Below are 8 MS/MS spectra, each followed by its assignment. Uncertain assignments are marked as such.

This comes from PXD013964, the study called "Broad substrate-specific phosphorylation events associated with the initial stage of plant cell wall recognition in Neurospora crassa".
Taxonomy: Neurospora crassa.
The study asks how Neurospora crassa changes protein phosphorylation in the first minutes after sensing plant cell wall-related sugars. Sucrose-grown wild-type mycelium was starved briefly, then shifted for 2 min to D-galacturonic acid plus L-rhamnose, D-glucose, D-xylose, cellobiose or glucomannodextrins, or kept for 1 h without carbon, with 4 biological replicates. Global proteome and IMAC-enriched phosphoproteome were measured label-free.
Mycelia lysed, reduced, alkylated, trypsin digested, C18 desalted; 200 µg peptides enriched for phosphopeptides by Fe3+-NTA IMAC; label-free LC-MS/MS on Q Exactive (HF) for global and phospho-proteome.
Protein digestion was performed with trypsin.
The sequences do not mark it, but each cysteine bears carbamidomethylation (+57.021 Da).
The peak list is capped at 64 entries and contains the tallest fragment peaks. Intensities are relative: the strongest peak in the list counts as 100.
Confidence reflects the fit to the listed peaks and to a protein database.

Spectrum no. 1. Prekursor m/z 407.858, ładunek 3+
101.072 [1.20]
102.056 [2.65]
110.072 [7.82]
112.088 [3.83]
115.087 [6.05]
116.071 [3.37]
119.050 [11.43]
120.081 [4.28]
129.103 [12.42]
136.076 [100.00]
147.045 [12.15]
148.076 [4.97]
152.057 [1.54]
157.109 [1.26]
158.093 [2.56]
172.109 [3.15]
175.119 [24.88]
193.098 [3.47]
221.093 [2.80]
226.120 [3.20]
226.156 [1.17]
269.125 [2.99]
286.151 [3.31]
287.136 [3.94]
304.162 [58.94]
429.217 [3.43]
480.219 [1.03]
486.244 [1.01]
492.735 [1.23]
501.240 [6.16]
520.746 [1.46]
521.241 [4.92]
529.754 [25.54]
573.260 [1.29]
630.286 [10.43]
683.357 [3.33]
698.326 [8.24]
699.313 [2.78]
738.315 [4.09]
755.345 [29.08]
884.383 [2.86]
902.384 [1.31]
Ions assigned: 175.119 y1+ +R | 304.162 y2+ +E | 573.260 y5+ +GPD | 287.136 y5++ | 630.286 y6+ +G | 429.217 y8++ +GR(me) | 501.240 y10++ +GS | 529.754 y11++ +G | 221.093 b2+ +YG | 157.109 y1-H2O+ | 158.093 y1-NH3+ | 286.151 y2-H2O+ | 492.735 y10-NH3++ | 520.746 y11-H2O++ | 521.241 y11-NH3++ | 193.098 a2+ | 102.056 Imm-E | 112.088 Imm-R-NH3 | 136.076 Imm-Y
Proposed peptide: YGGSGR(me)GGPDER
P(correct): 85%
Bonds covered: 7 of 11 | Protein: RRM domain-containing protein (NCU04164, V5IPH9) | Stretches of unproven order: G3-S4, G5-R6, G8-D10

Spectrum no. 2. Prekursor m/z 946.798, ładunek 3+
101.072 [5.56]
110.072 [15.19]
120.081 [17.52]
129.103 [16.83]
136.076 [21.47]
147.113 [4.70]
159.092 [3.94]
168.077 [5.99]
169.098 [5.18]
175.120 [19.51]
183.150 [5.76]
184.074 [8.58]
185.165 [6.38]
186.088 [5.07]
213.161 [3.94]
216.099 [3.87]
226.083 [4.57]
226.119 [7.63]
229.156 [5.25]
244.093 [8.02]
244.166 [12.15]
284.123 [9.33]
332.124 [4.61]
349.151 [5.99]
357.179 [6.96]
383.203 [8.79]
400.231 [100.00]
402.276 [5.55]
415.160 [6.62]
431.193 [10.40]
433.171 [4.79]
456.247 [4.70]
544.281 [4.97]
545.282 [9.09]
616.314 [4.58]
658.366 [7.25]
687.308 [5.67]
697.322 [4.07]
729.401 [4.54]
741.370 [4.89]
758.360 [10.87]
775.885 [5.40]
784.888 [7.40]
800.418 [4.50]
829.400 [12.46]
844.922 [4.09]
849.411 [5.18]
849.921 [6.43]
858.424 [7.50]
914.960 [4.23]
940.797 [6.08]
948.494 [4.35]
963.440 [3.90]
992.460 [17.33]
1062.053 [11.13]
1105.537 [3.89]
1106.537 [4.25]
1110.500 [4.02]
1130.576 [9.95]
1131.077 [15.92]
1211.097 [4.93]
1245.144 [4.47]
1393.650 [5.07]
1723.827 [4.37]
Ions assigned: 175.120 y1+ +R | 400.231 y3+ +PQ | 758.360 y6+ +GWD | 829.400 y7+ +A | 992.460 y8+ +Y | 1105.537 y9+ +I | 948.494 y16++ | 1062.053 y19++ +GGL | 1130.576 y20++ +H | 1245.144 y22++ +TQ | 186.088 b2+ +QG | 349.151 b3+ +Y | 383.203 y3-NH3+ | 168.077 b2-H2O+ | 332.124 b3-NH3+ | 433.171 b4-NH3+ | 741.370 b14-NH3++ | 784.888 b15-NH3++ | 858.424 b16-NH3++ | 914.960 b17-NH3++ | 1211.097 b22-NH3++ | 101.072 a1+ | 940.797 precursor-NH3+++ | 226.119 int(PQ) | 110.072 Imm-H | 120.081 Imm-F | 136.076 Imm-Y | 159.092 Imm-W | 1106.537 y9+ 13C | 1131.077 y20++ 13C
Proposed peptide: QGYTQHGGLRPFGVSFIYAGWDPQR isolated at M+1
P(correct): 85%
Bonds covered: 11 of 24 | Protein: Proteasome subunit alpha type (pca-3, Q7S2D6) | Stretches of unproven order: Q1-G2, T4-Q5, G7-L9, R10-F16, G20-D22, P23-Q24

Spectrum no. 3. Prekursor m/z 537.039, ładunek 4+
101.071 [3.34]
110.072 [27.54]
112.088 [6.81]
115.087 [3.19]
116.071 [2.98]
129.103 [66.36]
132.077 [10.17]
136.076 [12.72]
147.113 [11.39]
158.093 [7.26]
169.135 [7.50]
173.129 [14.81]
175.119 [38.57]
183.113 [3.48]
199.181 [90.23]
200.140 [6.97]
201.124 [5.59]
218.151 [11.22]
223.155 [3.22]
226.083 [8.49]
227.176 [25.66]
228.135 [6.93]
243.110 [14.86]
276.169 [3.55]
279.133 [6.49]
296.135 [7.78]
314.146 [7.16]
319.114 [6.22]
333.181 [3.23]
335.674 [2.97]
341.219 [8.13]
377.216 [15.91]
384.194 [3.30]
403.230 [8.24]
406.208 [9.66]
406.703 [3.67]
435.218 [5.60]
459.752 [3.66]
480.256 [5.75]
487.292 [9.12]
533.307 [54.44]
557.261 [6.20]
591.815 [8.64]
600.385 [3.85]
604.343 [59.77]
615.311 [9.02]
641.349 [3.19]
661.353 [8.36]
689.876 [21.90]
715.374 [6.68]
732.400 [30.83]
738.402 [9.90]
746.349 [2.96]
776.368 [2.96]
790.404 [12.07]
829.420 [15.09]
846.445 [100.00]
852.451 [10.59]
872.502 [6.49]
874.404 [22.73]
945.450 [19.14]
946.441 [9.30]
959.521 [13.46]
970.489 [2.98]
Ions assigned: 175.119 y1+ +R | 276.169 y2+ +T | 377.216 y3+ +T | 852.451 y8+ | 591.815 y11++ +SSR | 641.349 y12++ +V | 689.876 y13++ +P | 738.402 y14++ +P | 557.261 b5+ | 279.133 b5++ | 335.674 b6++ +L | 158.093 y1-NH3+ | 846.445 b8-H2O+ | 110.072 Imm-H | 112.088 Imm-R-NH3
Proposed peptide: PAHHNLPPVSSRPPPSPTTR
P(correct): 90%
Bonds covered: 9 of 19 | Protein: EF hand domain-containing protein (pef-1, V5IQJ2) | Stretches of unproven order: P1-N5, S10-R12, P13-P17

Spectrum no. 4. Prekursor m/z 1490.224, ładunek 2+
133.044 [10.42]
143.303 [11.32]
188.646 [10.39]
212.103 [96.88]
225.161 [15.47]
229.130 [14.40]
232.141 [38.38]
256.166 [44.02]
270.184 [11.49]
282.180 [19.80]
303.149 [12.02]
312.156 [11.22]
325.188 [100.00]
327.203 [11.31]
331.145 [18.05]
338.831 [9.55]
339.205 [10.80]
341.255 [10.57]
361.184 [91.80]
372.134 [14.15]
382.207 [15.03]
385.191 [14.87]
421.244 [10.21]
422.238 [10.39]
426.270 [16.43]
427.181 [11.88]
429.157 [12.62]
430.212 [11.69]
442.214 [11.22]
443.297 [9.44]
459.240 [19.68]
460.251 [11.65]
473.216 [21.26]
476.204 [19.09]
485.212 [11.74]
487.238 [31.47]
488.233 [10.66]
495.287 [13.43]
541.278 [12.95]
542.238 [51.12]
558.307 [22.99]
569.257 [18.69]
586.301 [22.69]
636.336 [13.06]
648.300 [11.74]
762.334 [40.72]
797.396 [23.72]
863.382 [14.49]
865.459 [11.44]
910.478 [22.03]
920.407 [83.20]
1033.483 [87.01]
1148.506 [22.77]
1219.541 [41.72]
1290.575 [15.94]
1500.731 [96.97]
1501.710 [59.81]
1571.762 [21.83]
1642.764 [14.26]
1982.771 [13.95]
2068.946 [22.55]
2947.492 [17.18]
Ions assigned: 232.141 y2+ +GR | 361.184 y3+ +E | 476.204 y4+ +D | 648.300 y6+ +AT | 762.334 y7+ +N | 863.382 y8+ +T | 920.407 y9+ +G | 1033.483 y10+ +I | 1148.506 y11+ +D | 1219.541 y12+ +A | 1290.575 y13+ +A | 1500.731 y15+ +PL | 1571.762 y16+ +A | 2068.946 y21+ | 256.166 b3+ +VGV | 426.270 b5+ +LG | 586.301 b6+ +C | 797.396 b8+ +PN | 910.478 b9+ +L | 558.307 a6+ | 212.103 int(PN) | 282.180 int(APL) | 312.156 int(PVD) | 325.188 int(PNL) | 327.203 int(GVLG) | 331.145 int(LGC) | 372.134 int(CPN) | 422.238 int(PNLP) | 427.181 int(PVDD) | 429.157 int(GCPN) | 430.212 int(VLGC) | 569.257 int(PVDDAA) | 636.336 int(PNLPVD) | 133.044 Imm-C(cam)
Proposed peptide: VGVLGCPNLPVDDAAPLAADIGTNATDEGR isolated at M+1
P(correct): 99%
Bonds covered: 18 of 29 | Protein: 3'(2'),5'-bisphosphate nucleotidase (NCU04069, Q7RZE9) | Stretches of unproven order: V1-V3, L4-G5, P7-N8, P10-A14, P16-L17, A25-T26, G29-R30

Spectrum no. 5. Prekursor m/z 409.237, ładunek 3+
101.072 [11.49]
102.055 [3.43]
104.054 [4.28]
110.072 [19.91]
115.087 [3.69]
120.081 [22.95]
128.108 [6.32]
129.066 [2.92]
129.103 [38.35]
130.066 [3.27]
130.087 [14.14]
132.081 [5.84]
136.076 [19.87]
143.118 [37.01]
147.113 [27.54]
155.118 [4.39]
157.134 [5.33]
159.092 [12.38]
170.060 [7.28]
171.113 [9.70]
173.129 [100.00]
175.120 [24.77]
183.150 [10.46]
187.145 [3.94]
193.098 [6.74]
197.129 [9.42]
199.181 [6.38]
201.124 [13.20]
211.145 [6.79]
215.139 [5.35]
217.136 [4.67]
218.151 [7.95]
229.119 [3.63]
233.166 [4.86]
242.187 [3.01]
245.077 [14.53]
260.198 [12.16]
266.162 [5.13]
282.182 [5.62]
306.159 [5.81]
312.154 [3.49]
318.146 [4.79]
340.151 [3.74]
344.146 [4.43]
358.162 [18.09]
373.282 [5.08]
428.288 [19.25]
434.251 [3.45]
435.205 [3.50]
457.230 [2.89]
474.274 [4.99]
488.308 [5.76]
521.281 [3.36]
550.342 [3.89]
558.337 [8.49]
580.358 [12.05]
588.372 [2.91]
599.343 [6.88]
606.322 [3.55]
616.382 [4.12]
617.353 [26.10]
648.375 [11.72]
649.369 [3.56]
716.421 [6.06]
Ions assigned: 147.113 y1+ +K | 580.358 y5+ | 435.205 b3+ +WFT | 129.103 y1-H2O+ | 130.087 y1-NH3+ | 306.159 a2+ | 110.072 Imm-H | 120.081 Imm-F | 159.092 Imm-W
Proposed peptide: WFTPLPAHKK isolated at M+1
P(correct): 25%
Other contenders: PILDAAHTFIK - 10%
More than one sequence is compatible with the scan.

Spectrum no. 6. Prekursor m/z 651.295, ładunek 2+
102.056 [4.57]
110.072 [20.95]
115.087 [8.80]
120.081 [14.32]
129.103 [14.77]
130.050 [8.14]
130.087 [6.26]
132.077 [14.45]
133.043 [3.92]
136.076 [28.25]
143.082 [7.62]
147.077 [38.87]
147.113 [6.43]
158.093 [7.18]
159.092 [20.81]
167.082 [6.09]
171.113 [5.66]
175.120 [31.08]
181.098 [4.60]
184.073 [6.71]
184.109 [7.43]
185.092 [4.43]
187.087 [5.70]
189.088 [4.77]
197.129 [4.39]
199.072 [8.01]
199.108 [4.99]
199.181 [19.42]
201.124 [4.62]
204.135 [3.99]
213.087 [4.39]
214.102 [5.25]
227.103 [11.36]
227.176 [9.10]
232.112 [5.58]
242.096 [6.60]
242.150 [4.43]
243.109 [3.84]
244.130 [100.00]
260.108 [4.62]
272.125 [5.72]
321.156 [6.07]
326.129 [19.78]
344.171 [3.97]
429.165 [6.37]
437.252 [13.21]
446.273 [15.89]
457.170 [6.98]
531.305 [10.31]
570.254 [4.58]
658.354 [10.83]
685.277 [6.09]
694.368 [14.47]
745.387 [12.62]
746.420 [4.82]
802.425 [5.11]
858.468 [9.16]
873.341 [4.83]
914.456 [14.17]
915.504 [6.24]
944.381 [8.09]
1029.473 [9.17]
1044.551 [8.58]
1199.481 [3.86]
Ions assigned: 147.077 y1+ +Q | 244.130 y2+ +P | 326.129 b3+ +MGH | 457.170 b4+ +M | 570.254 b5+ +L | 685.277 b6+ +D | 873.341 b8+ +MG | 944.381 b9+ +A | 130.050 y1-NH3+ | 227.103 y2-NH3+ | 242.150 int(GAL) | 260.108 int(MGA) | 110.072 Imm-H
Proposed peptide: MGHMLDMGALPQ isolated at M+1
P(correct): 99%
Bonds covered: 8 of 11 | Protein: GTP cyclohydrolase II (rib-4, Q1K5V5) | Stretches of unproven order: M1-H3, M7-G8

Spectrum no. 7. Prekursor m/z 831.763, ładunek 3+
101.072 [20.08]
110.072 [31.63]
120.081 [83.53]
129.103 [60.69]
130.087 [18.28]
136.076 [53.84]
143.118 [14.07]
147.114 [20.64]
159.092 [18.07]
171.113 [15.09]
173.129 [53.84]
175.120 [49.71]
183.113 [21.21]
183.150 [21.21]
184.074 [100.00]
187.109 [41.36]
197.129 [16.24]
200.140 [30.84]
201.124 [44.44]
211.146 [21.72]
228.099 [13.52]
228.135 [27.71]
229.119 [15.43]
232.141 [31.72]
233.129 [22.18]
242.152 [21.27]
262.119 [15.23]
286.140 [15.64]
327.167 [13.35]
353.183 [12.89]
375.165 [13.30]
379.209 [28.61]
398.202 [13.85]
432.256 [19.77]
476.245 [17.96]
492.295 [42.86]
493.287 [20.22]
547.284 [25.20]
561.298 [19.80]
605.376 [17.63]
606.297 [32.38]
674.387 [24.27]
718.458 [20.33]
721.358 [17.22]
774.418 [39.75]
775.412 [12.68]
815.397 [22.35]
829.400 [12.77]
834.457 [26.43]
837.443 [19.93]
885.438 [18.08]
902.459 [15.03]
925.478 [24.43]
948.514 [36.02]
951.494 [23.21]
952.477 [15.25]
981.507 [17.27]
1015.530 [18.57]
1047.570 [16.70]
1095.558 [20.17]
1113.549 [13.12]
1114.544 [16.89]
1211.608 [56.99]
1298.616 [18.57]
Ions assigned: 175.120 y1+ +R | 232.141 y2+ +G | 379.209 y3+ +F | 492.295 y4+ +L | 605.376 y5+ +I | 718.458 y6+ +L | 948.514 y8+ +DD | 1047.570 y9+ +V | 201.124 b2+ +TV | 829.400 b8+ | 183.113 b2-H2O+ | 925.478 b9-NH3+ | 1298.616 b13-H2O+ | 173.129 a2+ | 101.072 Imm-Q | 120.081 Imm-F
Proposed peptide: TVVESNQAIATSDEVDDLILFGR isolated at M+1
P(correct): 90%
Bonds covered: 10 of 22 | Protein: Ribosomal RNA-processing protein 12 (NCU01675, Q1K5H7) | Stretches of unproven order: T1-V2, V3-A8, I9-E14

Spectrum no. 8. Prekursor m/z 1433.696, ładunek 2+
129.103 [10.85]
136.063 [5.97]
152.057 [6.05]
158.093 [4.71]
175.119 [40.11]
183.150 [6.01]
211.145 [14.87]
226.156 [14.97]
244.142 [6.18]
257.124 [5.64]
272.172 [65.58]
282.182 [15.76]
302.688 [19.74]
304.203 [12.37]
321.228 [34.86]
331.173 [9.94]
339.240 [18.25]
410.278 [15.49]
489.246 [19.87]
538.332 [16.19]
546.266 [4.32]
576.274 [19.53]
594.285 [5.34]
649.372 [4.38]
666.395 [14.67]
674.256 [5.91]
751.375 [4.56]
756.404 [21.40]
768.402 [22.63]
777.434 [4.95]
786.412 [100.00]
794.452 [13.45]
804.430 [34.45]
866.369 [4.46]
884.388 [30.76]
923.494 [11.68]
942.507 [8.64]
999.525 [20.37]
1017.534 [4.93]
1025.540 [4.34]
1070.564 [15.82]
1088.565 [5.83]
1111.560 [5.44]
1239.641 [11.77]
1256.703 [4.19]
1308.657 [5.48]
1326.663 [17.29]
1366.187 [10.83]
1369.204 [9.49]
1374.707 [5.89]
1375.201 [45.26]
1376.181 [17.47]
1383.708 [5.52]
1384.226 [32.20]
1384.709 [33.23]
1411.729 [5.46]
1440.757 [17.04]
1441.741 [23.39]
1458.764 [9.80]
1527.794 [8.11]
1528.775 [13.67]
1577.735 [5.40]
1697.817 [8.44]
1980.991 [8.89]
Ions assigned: 175.119 y1+ +R | 674.256 y6+ | 884.388 y8+ +PL | 226.156 b2+ +KP | 339.240 b3+ +L | 410.278 b4+ +A | 538.332 b5+ +Q | 666.395 b6+ +Q | 794.452 b7+ +Q | 923.494 b8+ +E | 1111.560 b10+ +TS | 1239.641 b11+ +Q | 1326.663 b12+ +S | 1980.991 b20+ | 158.093 y1-NH3+ | 244.142 y2-H3PO4+ | 331.173 y3-H3PO4+ | 489.246 y5-H3PO4+ | 576.274 y6-H3PO4+ | 786.412 y8-H3PO4+ | 866.369 y8-H2O+ | 942.507 y10-H3PO4+ | 999.525 y11-H3PO4+ | 1070.564 y12-H3PO4+ | 1440.757 y16-H3PO4+ | 1527.794 y17-H3PO4+ | 321.228 b3-H2O+ | 649.372 b6-NH3+ | 777.434 b7-NH3+ | 1308.657 b12-H2O+ | 1383.708 precursor-H3PO4++ | 183.150 int(PL-CO) | 211.145 int(PL) | 257.124 int(QQ) | 282.182 int(PLA)
Proposed peptide: KPLAQQQETSQSPSSVAGGVPLSGTSS(ph)R isolated at M+2
P(correct): 90%
Other contenders: KPLAQQQETSQSPSSVAGGVPLSGTS(ph)SR isolated at M+2 - 5%
The site of the modification is ambiguous.
Bonds covered: 13 of 27 | Protein: Zinc finger protein gcs1 (NCU07734, Q7S8Q7) | Stretches of unproven order: K1-P2, T9-S10, P13-V20, P21-L22, S23-S27